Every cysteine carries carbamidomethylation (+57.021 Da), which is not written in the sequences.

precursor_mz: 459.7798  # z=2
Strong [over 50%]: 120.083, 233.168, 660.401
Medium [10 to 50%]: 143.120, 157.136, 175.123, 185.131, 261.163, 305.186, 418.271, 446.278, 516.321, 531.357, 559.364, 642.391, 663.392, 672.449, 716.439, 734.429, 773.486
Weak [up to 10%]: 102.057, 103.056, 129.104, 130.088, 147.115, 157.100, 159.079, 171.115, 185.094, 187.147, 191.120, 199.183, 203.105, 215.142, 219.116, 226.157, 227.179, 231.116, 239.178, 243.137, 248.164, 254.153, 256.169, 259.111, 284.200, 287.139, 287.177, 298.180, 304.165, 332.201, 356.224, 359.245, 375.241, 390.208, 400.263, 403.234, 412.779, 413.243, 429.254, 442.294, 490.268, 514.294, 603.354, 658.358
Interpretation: AIAFLVER 0.99
Mods: none; Formula: C43H71N11O11; Calculated monoisotopic mass: 917.5335 Da; Precursor error: +12.6 ppm; Matched intensity: 36%; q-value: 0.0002; From protein: GntR family transcriptional regulator (RAK27_10360, A0AAW9JZL8); Location: 45-52; Organism: Carnobacterium maltaromaticum; Stretches of unproven order: A1-I2
Explained peaks: 102.057 is imm. E; 120.083 is imm. F; 157.136 is a2; 175.123 is y1; 185.131 is b2; 256.169 is b3; 287.139 is y2-NH3; 304.165 is y2; 332.201 is y5 2+; 375.241 is a4; 403.234 is b4; 516.321 is b5; 663.392 is y5; 734.429 is y6

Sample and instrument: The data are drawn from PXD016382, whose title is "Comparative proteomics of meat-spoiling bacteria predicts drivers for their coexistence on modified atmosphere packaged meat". Sample conditions: material: bacterial cells; medium: meat simulation medium; time: exponential growth phase. Protease for the digest: trypsin. Spectra were acquired by HCD fragmentation; the instrument was Q Exactive HF-X.